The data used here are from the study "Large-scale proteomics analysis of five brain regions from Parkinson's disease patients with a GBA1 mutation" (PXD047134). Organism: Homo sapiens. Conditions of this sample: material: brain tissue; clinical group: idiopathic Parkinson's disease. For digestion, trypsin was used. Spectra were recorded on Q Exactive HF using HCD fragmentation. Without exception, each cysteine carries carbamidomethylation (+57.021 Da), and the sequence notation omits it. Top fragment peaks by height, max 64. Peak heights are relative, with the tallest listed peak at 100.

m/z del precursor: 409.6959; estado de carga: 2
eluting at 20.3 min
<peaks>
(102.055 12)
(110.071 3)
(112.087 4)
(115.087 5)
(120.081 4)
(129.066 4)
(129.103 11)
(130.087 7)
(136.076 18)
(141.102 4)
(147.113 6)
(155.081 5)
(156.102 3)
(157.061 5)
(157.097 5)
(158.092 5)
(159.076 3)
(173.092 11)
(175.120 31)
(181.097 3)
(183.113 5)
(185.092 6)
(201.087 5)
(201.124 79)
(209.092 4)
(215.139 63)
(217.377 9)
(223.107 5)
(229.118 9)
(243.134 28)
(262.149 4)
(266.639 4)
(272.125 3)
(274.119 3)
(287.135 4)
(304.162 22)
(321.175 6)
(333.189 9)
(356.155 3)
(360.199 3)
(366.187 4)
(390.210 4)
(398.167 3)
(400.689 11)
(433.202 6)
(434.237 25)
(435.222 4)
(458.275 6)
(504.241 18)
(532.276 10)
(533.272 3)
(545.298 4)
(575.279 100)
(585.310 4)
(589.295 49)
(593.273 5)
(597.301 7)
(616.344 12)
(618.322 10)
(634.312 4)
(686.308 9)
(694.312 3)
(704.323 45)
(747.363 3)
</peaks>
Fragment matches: y1 = 175.120 | y5 = 593.273 | y1-NH3 = 158.092 | b2-NH3 = 209.092 | precursor-H2O^2 = 400.689 | imm(R-NH3) = 112.087
Match: QPTDMAR, probability 0.90
Modifications: none
Molecular formula: C32H55N11O12S
Share of listed intensity explained: 8%
Residues whose order the peaks leave open: Q1-P2, T3-A6
Probable second peptide in the scan: LEAAEER, charge 2, m/z 409.21; its peaks: b2 = 243.134 | y2 = 304.162 | y3 = 433.202 | y4 = 504.241 | y5 = 575.279 | y6 = 704.323